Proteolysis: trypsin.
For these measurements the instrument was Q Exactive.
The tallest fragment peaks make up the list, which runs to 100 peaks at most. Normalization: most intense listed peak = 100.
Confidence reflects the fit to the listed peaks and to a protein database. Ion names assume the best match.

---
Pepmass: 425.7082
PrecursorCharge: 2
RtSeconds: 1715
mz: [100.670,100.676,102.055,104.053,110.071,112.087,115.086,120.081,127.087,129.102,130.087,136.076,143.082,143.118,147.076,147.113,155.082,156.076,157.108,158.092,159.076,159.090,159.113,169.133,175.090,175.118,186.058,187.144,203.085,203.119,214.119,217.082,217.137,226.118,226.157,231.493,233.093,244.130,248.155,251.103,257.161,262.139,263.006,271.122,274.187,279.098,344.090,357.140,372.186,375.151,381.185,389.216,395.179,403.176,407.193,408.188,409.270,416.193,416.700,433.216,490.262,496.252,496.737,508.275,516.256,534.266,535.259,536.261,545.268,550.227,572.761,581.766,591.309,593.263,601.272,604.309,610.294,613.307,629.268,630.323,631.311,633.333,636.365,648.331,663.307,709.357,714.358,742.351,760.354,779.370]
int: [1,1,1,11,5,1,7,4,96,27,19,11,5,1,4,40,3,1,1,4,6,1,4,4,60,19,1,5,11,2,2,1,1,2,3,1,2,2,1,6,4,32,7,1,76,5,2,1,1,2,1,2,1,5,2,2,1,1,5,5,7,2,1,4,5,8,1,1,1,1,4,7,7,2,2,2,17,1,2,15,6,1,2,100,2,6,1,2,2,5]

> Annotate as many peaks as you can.
y1 +R = 175.118, y2 +V = 274.187, y3 +D = 389.216, y4 +T = 490.262, y5 +T = 591.309, y6 +G = 648.331, y7 +M = 779.370, b2 +AM = 203.085, y1-H2O = 157.108, y1-NH3 = 158.092, y2-NH3 = 257.161, y3-NH3 = 372.186, y6-H2O = 630.323, y7-H2O 2+ = 381.185, a2 = 175.090, p-H2O 2+ = 416.700, GT internal = 159.076, TD internal = 217.082, GTTD internal = 375.151, imm M = 104.053, imm R-NH3 = 112.087

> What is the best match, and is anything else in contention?
AMGTTDVR - 99%
Likely interfering peptide: IMRDPETGNSR (3+), giving y4 = 433.216, b4 = 516.256, y5 = 534.266, y6 = 663.307, b6 = 742.351, y7 = 760.354